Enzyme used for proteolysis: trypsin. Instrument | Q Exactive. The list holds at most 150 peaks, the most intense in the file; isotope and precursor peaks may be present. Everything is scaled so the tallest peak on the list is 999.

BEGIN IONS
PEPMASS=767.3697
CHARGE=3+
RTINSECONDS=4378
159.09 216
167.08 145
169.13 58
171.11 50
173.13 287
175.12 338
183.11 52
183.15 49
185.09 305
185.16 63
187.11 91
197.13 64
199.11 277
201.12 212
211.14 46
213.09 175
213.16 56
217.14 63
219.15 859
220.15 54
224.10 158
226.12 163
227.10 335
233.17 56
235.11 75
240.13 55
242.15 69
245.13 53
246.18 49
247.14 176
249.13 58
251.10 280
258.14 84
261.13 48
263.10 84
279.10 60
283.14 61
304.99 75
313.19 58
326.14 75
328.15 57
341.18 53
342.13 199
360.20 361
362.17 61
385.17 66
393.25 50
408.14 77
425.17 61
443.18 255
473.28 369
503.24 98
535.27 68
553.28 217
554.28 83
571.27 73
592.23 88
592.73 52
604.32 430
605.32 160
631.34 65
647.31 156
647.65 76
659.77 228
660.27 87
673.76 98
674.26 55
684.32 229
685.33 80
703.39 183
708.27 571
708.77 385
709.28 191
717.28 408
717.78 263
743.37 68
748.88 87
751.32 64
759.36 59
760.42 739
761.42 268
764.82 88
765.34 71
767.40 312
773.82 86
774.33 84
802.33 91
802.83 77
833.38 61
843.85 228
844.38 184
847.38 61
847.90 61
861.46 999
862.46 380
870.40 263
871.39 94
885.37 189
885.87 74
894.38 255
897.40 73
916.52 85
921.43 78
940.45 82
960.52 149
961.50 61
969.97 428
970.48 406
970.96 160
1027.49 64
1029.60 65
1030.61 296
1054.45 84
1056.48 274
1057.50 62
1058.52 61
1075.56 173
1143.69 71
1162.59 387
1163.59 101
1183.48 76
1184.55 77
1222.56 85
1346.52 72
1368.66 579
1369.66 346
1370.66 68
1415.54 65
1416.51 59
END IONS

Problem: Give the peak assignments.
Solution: 219.15 [a2], 1368.66 [y10], 969.97 [y15²⁺], 970.48 [y15²⁺ isotope], 1369.66 [y10 isotope], 1056.48 [y7], 870.40 [y6], 443.18 [int. DPET], 684.32 [y5], 553.28 [y4], 159.09 [immonium W], 342.13 [int. DPE], 247.14 [b2], 748.88 [y11²⁺], 685.33 [y5 isotope], 921.43 [y14²⁺], 571.27 [int. PETDK], 1370.66 [y10 2nd isotope], 535.27 [y4-H2O], 197.13 [y3²⁺], 1027.49 [y16²⁺], 847.90 [y13-H2O²⁺], 362.17 [b3], 313.19 [int. KPS], 328.15 [int. PET], 220.15 [a2 isotope], 341.18 [int. DKP], 393.25 [y3], 246.18 [y2]

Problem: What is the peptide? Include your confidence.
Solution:
* VFDPETDKPSKWWMC(+57.02)FVK | 99%

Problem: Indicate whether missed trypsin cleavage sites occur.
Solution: missed=1; after K11.

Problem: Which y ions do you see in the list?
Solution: y2, y3, y4, y5, y6, y7, y10, y11, y14, y15 and y16.

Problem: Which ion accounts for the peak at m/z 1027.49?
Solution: The peak at m/z 1027.49 comes from y16²⁺, that is, the last 16 residues (DPETDKPSKWWMCFVK), charge 2+.

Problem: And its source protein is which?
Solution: Actin-related protein 2/3 complex subunit 3 (DPMN_010265, A0A9D4MYH8), residues 147 to 164.